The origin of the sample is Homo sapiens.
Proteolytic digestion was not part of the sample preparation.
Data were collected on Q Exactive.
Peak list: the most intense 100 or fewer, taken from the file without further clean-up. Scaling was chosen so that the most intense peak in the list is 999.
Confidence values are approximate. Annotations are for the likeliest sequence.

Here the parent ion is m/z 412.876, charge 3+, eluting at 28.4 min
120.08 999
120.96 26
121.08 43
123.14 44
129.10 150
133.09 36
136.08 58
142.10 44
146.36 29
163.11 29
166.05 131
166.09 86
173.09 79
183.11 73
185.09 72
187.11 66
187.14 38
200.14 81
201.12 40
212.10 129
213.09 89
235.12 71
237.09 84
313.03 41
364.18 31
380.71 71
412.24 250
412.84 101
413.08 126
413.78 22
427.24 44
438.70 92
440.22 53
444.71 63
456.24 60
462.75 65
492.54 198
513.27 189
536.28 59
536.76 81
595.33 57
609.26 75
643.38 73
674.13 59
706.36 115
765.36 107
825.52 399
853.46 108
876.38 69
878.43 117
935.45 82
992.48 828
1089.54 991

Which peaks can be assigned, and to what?
166.05: y1, 237.09: y2, 765.36: y6, 992.48: y8, 1089.54: y9, 173.09: y2-CH4SO, 536.76: y9-NH3++

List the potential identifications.
FPNIDREKAM[+15.9949] (firm)

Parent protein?
Cytoplasmic dynein 1 heavy chain 1 (DYNC1H1, Q14204), residues 2858 to 2867.